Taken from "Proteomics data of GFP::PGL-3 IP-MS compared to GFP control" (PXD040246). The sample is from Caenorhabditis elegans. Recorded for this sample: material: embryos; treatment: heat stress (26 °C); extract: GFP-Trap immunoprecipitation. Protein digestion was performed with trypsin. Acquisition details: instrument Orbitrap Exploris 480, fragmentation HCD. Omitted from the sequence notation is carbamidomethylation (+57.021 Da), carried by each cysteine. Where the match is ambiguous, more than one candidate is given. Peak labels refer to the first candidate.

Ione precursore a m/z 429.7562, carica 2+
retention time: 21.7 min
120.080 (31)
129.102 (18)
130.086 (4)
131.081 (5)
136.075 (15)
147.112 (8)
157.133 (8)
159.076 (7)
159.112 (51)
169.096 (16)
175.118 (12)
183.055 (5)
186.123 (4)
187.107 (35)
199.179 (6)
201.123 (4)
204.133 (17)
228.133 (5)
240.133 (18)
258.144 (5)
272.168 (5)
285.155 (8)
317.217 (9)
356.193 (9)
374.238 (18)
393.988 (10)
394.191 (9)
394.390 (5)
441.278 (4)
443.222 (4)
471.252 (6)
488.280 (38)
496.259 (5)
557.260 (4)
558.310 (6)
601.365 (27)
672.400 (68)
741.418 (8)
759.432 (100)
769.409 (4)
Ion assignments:
- 129.102: y1-H2O
- 130.086: y1-NH3
- 131.081: internal SA-CO
- 147.112: y1
- 159.076: internal SA
- 159.112: a2
- 169.096: b2-H2O
- 186.123: y2-H2O
- 187.107: b2
- 204.133: y2
- 228.133: internal IN
- 240.133: b3-H2O
- 258.144: b3
- 285.155: internal ING
- 317.217: y3
- 356.193: internal AING
- 374.238: y4
- 471.252: y5-NH3
- 488.280: y5
- 601.365: y6
- 672.400: y7
- 741.418: y8-H2O
- 759.432: y8
Proposed peptide: VSAINGLGK [0.99]
Elemental formula: C37H67N11O12
Monoisotopic mass: 857.4971 Da
Precursor error: +0.9 ppm
Intensity explained: 78%
Bonds covered: 8 of 8
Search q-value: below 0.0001
From protein: Host cell factor homolog hcf-1 (hcf-1, G5EC23)
Protein positions: 616-624
Order not fixed by the main ion series: none